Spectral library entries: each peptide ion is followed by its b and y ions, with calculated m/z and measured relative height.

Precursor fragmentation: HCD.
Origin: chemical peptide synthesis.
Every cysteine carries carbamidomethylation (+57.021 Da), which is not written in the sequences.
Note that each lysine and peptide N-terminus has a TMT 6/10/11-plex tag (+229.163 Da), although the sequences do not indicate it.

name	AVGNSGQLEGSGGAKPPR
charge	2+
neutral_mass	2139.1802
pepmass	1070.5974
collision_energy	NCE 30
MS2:
- peak 1839.987 16 (y17)
- peak 1771.970 38 (b15)
- peak 1740.919 43 (y16)
- peak 1683.898 10 (y15)
- peak 1569.855 16 (y14)
- peak 1482.823 21 (y13)
- peak 1414.712 12 (b14)
- peak 1297.743 21 (y11)
- peak 1286.654 7 (b12)
- peak 1229.632 8 (b11)
- peak 1184.658 29 (y10)
- peak 1085.579 54 (b9)
- peak 1055.616 73 (y9)
- peak 998.594 10 (y8)
- peak 983.542 6 (b17^2)
- peak 956.536 23 (b8)
- peak 920.497 23 (y17^2)
- peak 911.562 17 (y7)
- peak 886.489 22 (b15^2)
- peak 870.963 10 (y16^2)
- peak 854.541 8 (y6)
- peak 843.452 39 (b7)
- peak 785.431 6 (y14^2)
- peak 726.482 12 (y4)
- peak 715.394 12 (b6)
- peak 658.372 19 (b5)
- peak 571.340 31 (b4)
- peak 457.297 17 (b3)
- peak 400.276 61 (b2)
- peak 369.224 100 (y3)
- peak 301.207 62 (b1)
- peak 272.172 4 (y2)
- peak 175.119 10 (y1)
//

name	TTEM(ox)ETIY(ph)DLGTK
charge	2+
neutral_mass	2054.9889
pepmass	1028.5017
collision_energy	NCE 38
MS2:
- peak 1409.574 6 (b9)
- peak 1348.660 3 (y9)
- peak 1219.617 9 (y8)
- peak 1118.570 11 (y7)
- peak 1005.486 21 (y6)
- peak 837.386 9 (b5)
- peak 762.456 25 (y5)
- peak 708.344 8 (b4)
- peak 647.429 100 (y4)
- peak 561.308 57 (b3)
- peak 534.345 61 (y3)
- peak 477.323 29 (y2)
- peak 432.266 25 (b2)
- peak 376.276 78 (y1)
- peak 331.218 40 (b1)
//

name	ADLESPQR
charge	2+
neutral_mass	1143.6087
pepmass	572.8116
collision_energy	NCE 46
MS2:
- peak 844.416 6 (y7)
- peak 745.393 29 (b5)
- peak 729.389 43 (y6)
- peak 658.361 69 (b4)
- peak 616.305 6 (y5)
- peak 529.318 45 (b3)
- peak 487.262 49 (y4)
- peak 416.234 100 (b2)
- peak 400.230 20 (y3)
- peak 365.198 3 (y6^2)
- peak 303.178 5 (y2)
- peak 301.207 17 (b1)
- peak 175.119 84 (y1)
//

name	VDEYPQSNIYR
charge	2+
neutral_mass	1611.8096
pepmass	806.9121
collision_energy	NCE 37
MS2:
- peak 1284.585 25 (y10)
- peak 1275.642 3 (b9)
- peak 1169.559 43 (y9)
- peak 1162.558 18 (b8)
- peak 1048.515 7 (b7)
- peak 1040.516 30 (y8)
- peak 961.483 12 (b6)
- peak 877.453 45 (y7)
- peak 833.424 3 (b5)
- peak 780.400 3 (y6)
- peak 736.371 100 (b4)
- peak 652.341 8 (y5)
- peak 573.308 73 (b3)
- peak 565.309 7 (y4)
- peak 451.266 7 (y3)
- peak 444.266 73 (b2)
- peak 338.182 12 (y2)
- peak 329.239 27 (b1)
- peak 175.119 53 (y1)
//

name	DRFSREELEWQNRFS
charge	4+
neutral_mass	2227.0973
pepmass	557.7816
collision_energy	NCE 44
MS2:
- peak 1079.527 5 (y8)
- peak 966.443 10 (y7)
- peak 853.428 3 (b11^2)
- peak 837.400 37 (y6)
- peak 789.399 12 (b10^2)
- peak 735.399 5 (b4)
- peak 696.359 52 (b9^2)
- peak 651.321 57 (y5)
- peak 631.838 17 (b8^2)
- peak 607.302 10 (b12^3)
- peak 575.296 33 (b7^2)
- peak 569.288 10 (b11^3)
- peak 526.602 20 (b10^3)
- peak 523.262 67 (y4)
- peak 510.775 20 (b6^2)
- peak 464.575 55 (b9^3)
- peak 446.254 15 (b5^2)
- peak 421.561 13 (b8^3)
- peak 419.204 5 (y6^2)
- peak 409.219 18 (y3)
- peak 383.867 80 (b7^3)
- peak 368.203 12 (b4^2)
- peak 345.197 100 (b1)
- peak 340.852 25 (b6^3)
- peak 324.687 8 (b3^2)
- peak 297.838 25 (b5^3)
- peak 253.118 12 (y2)
- peak 251.153 32 (b2^2)
- peak 106.050 12 (y1)
//

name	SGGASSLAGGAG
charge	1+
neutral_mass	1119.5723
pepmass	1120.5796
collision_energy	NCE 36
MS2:
- peak 1045.548 7 (b11)
- peak 974.510 18 (b10)
- peak 917.489 19 (b9)
- peak 860.468 36 (b8)
- peak 789.430 61 (b7)
- peak 676.346 100 (b6)
- peak 589.314 50 (b5)
- peak 502.282 42 (b4)
- peak 445.241 2 (y6)
- peak 431.245 28 (b3)
- peak 374.224 14 (b2)
- peak 332.156 1 (y5)
- peak 317.202 22 (b1)
- peak 261.119 2 (y4)
//

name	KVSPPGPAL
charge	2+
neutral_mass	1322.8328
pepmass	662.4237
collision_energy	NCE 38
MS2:
- peak 1024.656 23 (b6)
- peak 870.581 3 (b4)
- peak 773.529 59 (b3)
- peak 686.497 32 (b2)
- peak 638.351 5 (y7)
- peak 596.876 50 (b8^2)
- peak 587.428 42 (b1)
- peak 561.358 21 (b7^2)
- peak 551.319 100 (y6)
- peak 512.831 96 (b6^2)
- peak 484.321 5 (b5^2)
- peak 454.266 32 (y5)
- peak 435.794 23 (b4^2)
- peak 357.213 7 (y4)
- peak 300.192 36 (y3)
- peak 203.139 5 (y2)
//

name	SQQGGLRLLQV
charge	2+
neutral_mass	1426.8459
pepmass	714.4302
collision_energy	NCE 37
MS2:
- peak 1182.716 6 (b9)
- peak 1111.658 24 (y10)
- peak 983.600 26 (y9)
- peak 956.547 4 (b7)
- peak 855.541 34 (y8)
- peak 800.446 25 (b6)
- peak 798.520 8 (y7)
- peak 741.498 3 (y6)
- peak 687.362 58 (b5)
- peak 655.891 100 (b10^2)
- peak 630.341 23 (b4)
- peak 628.414 9 (y5)
- peak 591.861 54 (b9^2)
- peak 573.319 44 (b3)
- peak 535.319 31 (b8^2)
- peak 478.777 89 (b7^2)
- peak 472.313 2 (y4)
- peak 445.261 46 (b2)
- peak 359.229 6 (y3)
- peak 317.202 63 (b1)
- peak 246.145 24 (y2)
- peak 118.086 3 (y1)
//

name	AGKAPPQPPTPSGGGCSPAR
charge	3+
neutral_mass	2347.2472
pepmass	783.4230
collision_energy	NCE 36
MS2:
- peak 1562.738 4 (y16)
- peak 1465.685 5 (y15)
- peak 1368.632 2 (y14)
- peak 1240.574 55 (y13)
- peak 1143.521 31 (y12)
- peak 1108.688 33 (b7)
- peak 1087.575 2 (b19^2)
- peak 1046.468 8 (y11)
- peak 1024.531 1 (y19^2)
- peak 945.421 37 (y10)
- peak 883.577 2 (b5)
- peak 848.368 6 (y9)
- peak 786.524 25 (b4)
- peak 781.873 9 (y16^2)
- peak 761.336 5 (y8)
- peak 715.487 11 (b3)
- peak 704.314 2 (y7)
- peak 702.424 8 (b10^2)
- peak 647.293 1 (y6)
- peak 620.791 72 (y13^2)
- peak 603.374 4 (b8^2)
- peak 572.264 3 (y12^2)
- peak 554.848 100 (b7^2)
- peak 523.738 2 (y11^2)
- peak 490.818 2 (b6^2)
- peak 473.214 11 (y10^2)
- peak 442.292 18 (b5^2)
- peak 430.241 1 (y4)
- peak 393.766 27 (b4^2)
- peak 358.247 4 (b3^2)
- peak 343.209 2 (y3)
- peak 301.207 2 (b1)
- peak 175.119 3 (y1)
//

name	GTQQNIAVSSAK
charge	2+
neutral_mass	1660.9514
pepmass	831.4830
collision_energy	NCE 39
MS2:
- peak 1375.774 4 (y11)
- peak 1286.690 7 (b11)
- peak 1274.727 5 (y10)
- peak 1215.653 8 (b10)
- peak 1146.668 10 (y9)
- peak 1128.621 17 (b9)
- peak 1041.589 41 (b8)
- peak 1018.609 20 (y8)
- peak 942.521 75 (b7)
- peak 904.567 22 (y7)
- peak 871.484 65 (b6)
- peak 791.482 73 (y6)
- peak 758.399 100 (b5)
- peak 720.445 41 (y5)
- peak 644.357 44 (b4)
- peak 621.377 92 (y4)
- peak 534.345 38 (y3)
- peak 516.298 44 (b3)
- peak 447.313 32 (y2)
- peak 388.239 35 (b2)
- peak 376.276 61 (y1)
- peak 287.192 21 (b1)
//

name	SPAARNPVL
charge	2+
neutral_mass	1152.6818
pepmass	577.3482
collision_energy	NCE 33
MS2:
- peak 837.494 100 (y8)
- peak 826.473 4 (b6)
- peak 712.430 9 (b5)
- peak 556.329 14 (b4)
- peak 511.801 85 (b8^2)
- peak 485.292 9 (b3)
- peak 462.267 9 (b7^2)
- peak 442.266 6 (y4)
- peak 413.740 95 (b6^2)
- peak 356.719 38 (b5^2)
- peak 328.223 16 (y3)
- peak 317.202 89 (b1)
- peak 231.170 4 (y2)
- peak 132.102 4 (y1)
//

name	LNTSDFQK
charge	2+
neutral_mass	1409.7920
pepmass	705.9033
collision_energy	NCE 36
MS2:
- peak 1068.552 41 (y7)
- peak 1035.531 18 (b7)
- peak 954.509 18 (y6)
- peak 907.472 18 (b6)
- peak 853.462 24 (y5)
- peak 766.430 18 (y4)
- peak 760.404 100 (b5)
- peak 651.403 94 (y3)
- peak 645.377 12 (b4)
- peak 558.345 18 (b3)
- peak 504.334 22 (y2)
- peak 457.297 33 (b2)
- peak 376.276 57 (y1)
- peak 343.254 55 (b1)
//